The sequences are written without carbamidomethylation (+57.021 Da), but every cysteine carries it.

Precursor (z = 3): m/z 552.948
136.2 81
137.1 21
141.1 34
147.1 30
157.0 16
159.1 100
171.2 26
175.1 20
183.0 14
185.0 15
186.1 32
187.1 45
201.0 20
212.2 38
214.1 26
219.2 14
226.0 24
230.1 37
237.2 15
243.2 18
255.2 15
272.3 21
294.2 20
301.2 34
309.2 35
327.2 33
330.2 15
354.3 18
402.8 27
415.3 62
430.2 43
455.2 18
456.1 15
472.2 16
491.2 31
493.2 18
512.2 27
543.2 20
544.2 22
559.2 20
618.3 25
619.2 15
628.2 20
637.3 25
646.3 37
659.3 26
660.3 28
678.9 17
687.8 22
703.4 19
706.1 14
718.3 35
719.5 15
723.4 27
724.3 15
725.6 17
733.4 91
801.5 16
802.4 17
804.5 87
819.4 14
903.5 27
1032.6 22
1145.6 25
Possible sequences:
1. GGAPTQIEVTCKPNGK, probability 99%
Calculated mass: 1655.8301 Da | Share of listed intensity explained: 26% | Bond coverage: 11 of 15 | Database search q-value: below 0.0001 | Protein: Uncharacterized protein (AB1Y20_015775, A0AB34K162) | Taxon: Prymnesium parvum | Precursor neutral mass: 1655.822 Da | Order taken from the database: G1-A3, P13-G15
Assigned peaks:
  147.1 y1
  186.1 b3
  255.2 a4
  272.3 y5^2+
  402.8 y7^2+
  415.3 y4
  512.2 b6
  543.2 y5
  637.3 y11^2+
  687.8 y12^2+
  703.4 y6
  804.5 y7
  903.5 y8
  1032.6 y9
  1145.6 y10

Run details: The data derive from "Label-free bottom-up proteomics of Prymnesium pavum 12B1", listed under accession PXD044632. The biological material was derived from Prymnesium parvum. Sample conditions: strain: 12B1; material: lyophilized cell pellet; extract: tryptic peptides (urea/SDS lysate). The protein sample was treated with trypsin for digestion. Peptides were fragmented with HCD and the spectra were recorded on Orbitrap Fusion. The fragment scans are low resolution (about ±0.5 m/z).